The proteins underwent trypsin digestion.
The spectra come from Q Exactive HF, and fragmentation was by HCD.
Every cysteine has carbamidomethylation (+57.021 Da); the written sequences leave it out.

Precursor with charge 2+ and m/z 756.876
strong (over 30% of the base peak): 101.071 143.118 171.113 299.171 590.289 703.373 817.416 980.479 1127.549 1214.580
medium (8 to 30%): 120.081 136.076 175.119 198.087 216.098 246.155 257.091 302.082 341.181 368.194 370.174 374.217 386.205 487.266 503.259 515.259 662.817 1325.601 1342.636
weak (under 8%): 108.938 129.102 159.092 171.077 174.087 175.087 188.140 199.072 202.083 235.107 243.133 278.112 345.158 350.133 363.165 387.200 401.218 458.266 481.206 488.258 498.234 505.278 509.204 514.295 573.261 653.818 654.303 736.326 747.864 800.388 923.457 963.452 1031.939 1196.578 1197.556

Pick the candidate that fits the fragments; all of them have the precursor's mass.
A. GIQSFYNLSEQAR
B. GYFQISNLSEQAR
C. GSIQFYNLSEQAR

A
The matched b and y ions number 15 for A, 8 for B and 11 for C.

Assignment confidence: 99%
Peak labels: 980.479 -> y8 | 1214.580 -> y10 | 590.289 -> y5 | 143.118 -> a2 | 817.416 -> y7 | 101.071 -> imm. Q | 1127.549 -> y9 | 171.113 -> b2 | 299.171 -> b3 | 703.373 -> y6 | 662.817 -> y11-H2O^2 | 136.076 -> imm. Y | 175.119 -> y1 | 503.259 -> y4 | 216.098 -> internal QS | 368.194 -> b4-H2O | 198.087 -> internal QS-H2O | 374.217 -> y3 | 120.081 -> imm. F | 386.205 -> b4 | 246.155 -> y2 | 515.259 -> b5-H2O | 1342.636 -> y11 | 1325.601 -> y11-NH3 | 345.158 -> internal QSF-H2O | 278.112 -> internal YN | 800.388 -> y7-NH3 | 363.165 -> internal QSF | 747.864 -> parent-H2O^2 | 1197.556 -> y10-NH3 | 573.261 -> y5-NH3 | 923.457 -> b8 | 1196.578 -> y10-H2O | 963.452 -> y8-NH3 | 235.107 -> internal SF